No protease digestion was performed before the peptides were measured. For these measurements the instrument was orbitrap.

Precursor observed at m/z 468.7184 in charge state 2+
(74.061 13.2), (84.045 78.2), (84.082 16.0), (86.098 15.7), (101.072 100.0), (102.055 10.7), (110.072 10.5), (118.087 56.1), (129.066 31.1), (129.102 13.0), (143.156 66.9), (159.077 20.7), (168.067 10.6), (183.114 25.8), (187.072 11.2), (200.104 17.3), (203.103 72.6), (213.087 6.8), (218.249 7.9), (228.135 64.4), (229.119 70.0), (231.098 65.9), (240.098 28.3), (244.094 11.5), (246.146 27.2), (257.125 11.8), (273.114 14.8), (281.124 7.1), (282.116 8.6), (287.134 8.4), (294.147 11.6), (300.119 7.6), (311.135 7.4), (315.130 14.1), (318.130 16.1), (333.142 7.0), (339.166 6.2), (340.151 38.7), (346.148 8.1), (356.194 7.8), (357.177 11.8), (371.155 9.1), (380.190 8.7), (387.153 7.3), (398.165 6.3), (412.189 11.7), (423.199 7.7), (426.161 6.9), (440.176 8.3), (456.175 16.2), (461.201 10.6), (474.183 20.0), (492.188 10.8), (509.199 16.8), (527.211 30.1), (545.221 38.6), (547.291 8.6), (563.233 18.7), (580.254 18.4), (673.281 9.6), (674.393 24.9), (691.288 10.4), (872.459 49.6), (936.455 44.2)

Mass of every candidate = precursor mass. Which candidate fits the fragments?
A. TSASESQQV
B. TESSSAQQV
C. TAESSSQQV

B

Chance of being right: 99%
Marked peaks: 118.087 [y1]; 246.146 [y2]; 231.098 [b2]; 318.130 [b3]; 492.188 [b5]; 563.233 [b6]; 691.288 [b7]; 228.135 [y2-H2O]; 229.119 [y2-NH3]; 356.194 [y3-H2O]; 357.177 [y3-NH3]; 213.087 [b2-H2O]; 300.119 [b3-H2O]; 387.153 [b4-H2O]; 474.183 [b5-H2O]; 545.221 [b6-H2O]; 673.281 [b7-H2O]; 74.061 [a1]; 203.103 [a2]; 287.134 [internal SAQ]; 333.142 [internal SSSA]; 84.045 [imm E-H2O]; 101.072 [imm Q]; 102.055 [imm E]